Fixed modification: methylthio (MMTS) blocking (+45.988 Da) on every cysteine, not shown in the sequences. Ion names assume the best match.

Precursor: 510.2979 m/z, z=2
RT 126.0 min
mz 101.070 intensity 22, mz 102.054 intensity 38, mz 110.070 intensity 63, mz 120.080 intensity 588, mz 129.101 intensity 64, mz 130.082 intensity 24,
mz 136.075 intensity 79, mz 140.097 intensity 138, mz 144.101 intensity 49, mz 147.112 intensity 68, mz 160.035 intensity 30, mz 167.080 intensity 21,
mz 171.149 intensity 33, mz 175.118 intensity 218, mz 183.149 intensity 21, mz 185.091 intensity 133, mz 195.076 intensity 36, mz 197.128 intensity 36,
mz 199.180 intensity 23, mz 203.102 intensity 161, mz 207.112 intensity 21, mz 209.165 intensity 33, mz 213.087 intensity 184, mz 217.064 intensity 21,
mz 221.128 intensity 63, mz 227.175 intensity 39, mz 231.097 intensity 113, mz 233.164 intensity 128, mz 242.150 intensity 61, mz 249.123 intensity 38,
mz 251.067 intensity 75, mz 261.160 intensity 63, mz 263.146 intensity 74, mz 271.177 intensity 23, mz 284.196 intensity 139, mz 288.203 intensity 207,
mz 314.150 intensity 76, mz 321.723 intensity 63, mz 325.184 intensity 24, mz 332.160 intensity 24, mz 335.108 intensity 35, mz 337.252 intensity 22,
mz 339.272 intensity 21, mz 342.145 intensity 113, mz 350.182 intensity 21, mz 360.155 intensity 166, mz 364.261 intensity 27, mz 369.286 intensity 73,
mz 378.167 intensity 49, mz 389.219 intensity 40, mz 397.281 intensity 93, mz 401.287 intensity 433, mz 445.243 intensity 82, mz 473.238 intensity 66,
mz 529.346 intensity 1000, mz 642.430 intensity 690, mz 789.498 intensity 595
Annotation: 101.07: Imm-Q, 102.05: a(1), 120.08: Imm-F, 175.12: y(1), 199.18: internal-LL-CO, 203.10: a(2), 213.09: b(2)-H2O, 221.13: internal-TF-CO, 227.18: internal-LL, 231.10: b(2), 233.16: internal-FL-CO, 242.15: internal-LQ, 249.12: internal-TF, 261.16: internal-FL, 271.18: y(2)-NH3, 288.20: y(2), 321.72: y(5)++, 360.16: b(3)-H2O, 378.17: b(3), 389.22: internal-FLQ, 401.29: y(3), 473.24: b(4)-H2O, 529.35: y(4), 642.43: y(5), 789.50: y(6)
Suggested sequence: ETFLQLLR
P(correct): 99%
Chemical formula: C47H78N12O13 | Theoretical neutral mass: 1018.5811 Da | Taxon: Heligmosomoides polygyrus | Neutral mass: 1018.581 Da | Stretches of unproven order: E1-T2

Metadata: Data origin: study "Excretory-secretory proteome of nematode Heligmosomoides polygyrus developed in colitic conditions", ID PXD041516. This one is from Heligmosomoides polygyrus bakeri. Sample conditions: material: excretory-secretory products; time: L4 stage (6 days post infection). Peptides were generated by digestion with trypsin. Acquisition instrument: LTQ Orbitrap Elite.